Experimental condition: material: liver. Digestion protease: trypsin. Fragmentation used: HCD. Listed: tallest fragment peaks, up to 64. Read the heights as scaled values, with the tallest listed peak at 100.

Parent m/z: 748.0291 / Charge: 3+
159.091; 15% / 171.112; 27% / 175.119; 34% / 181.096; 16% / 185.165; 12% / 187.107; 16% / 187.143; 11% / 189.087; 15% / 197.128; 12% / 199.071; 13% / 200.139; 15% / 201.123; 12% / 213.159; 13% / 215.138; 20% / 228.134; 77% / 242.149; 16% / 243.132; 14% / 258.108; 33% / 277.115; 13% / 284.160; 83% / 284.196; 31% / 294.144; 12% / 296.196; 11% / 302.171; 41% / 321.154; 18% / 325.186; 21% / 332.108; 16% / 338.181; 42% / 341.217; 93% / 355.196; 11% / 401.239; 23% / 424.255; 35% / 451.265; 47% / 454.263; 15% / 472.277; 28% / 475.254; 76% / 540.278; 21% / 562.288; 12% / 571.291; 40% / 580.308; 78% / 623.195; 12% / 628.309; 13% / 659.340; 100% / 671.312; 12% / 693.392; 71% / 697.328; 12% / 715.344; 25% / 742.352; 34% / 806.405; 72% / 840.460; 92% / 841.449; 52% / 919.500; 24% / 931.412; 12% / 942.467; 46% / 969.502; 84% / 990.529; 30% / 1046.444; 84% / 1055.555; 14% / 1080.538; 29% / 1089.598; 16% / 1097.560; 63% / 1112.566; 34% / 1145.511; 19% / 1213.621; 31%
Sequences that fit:
* [+57.0215]-APVVM[+15.9949]GSSEDVQEFLEIYR - 70%
* another sequence or form - 30%
Neutral mass: 2241.065 Da
What each peak is:
m/z 840.460: y6
m/z 969.502: y7
m/z 1046.444: b10
m/z 580.308: y4
m/z 228.134: int VQ
m/z 693.392: y5
m/z 1097.560: y8
m/z 451.265: y3
m/z 338.181: y2
m/z 571.291: b5
m/z 424.255: b4
m/z 175.119: y1
m/z 742.352: p-NH3(3+)
m/z 258.108: int QE
m/z 1080.538: y8-NH3
m/z 715.344: b7
m/z 540.278: y8-H2O(2+)
m/z 325.186: b3
m/z 215.138: int LE-CO
m/z 1145.511: b11
m/z 321.154: y2-NH3
m/z 332.108: int SED
m/z 200.139: int VQ-CO
m/z 243.132: int LE
m/z 628.309: b6
m/z 277.115: int EF
m/z 931.412: b9
m/z 697.328: b7-H2O
m/z 197.128: int PV
m/z 296.196: int PVV